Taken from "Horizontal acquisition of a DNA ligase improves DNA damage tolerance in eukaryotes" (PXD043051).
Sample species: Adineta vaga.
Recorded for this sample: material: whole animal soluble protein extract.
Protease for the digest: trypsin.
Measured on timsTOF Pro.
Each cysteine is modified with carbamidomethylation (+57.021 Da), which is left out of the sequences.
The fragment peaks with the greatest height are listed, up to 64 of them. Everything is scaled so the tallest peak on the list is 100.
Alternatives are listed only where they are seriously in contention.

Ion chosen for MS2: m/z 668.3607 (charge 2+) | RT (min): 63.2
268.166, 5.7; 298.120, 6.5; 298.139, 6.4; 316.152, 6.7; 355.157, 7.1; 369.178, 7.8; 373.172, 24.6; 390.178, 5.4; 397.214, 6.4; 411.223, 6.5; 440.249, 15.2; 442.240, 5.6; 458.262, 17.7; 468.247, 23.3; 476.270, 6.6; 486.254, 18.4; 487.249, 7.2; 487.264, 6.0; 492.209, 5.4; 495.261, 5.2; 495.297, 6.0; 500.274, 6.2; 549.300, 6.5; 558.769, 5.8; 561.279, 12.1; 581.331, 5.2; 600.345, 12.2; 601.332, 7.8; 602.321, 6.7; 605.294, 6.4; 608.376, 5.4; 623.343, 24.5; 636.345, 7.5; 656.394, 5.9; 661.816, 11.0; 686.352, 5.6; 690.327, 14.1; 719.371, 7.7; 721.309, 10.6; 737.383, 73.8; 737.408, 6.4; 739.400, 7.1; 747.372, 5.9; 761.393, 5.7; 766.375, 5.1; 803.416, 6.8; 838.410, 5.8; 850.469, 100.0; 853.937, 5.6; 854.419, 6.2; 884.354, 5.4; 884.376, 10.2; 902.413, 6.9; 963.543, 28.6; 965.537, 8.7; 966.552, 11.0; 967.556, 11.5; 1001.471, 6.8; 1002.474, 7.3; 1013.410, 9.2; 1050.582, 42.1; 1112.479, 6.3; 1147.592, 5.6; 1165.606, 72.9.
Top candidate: AVDSLINFETVK
Match probability: 99%
Other candidates: none in contention
PTMs: none | Chemical formula: C60H98N14O20 | Monoisotopic mass: 1334.7082 Da | Mass error: -1.0 ppm | Intensity explained: 58% | Cleavages seen: 7 of 11 | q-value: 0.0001 | From protein: Iron-sulfur clusters transporter ABCB7, mitochondrial (EDS130_LOCUS21423, A0A815T9M6) | Location: 309-320 | Measured neutral mass: 1334.707 Da
Labelled peaks: 476.270 is y4+; 623.343 is y5+ +F; 737.383 is y6+ +N; 850.469 is y7+ +I; 963.543 is y8+ +L; 1050.582 is y9+ +S; 1165.606 is y10+ +D; 373.172 is b4+; 486.254 is b5+ +L; 458.262 is y4-H2O+; 719.371 is y6-H2O+; 1147.592 is y10-H2O+; 355.157 is b4-H2O+; 468.247 is b5-H2O+; 581.331 is b6-H2O+; 298.139 is int(DSL-H2O); 316.152 is int(DSL); 492.209 is int(NFET)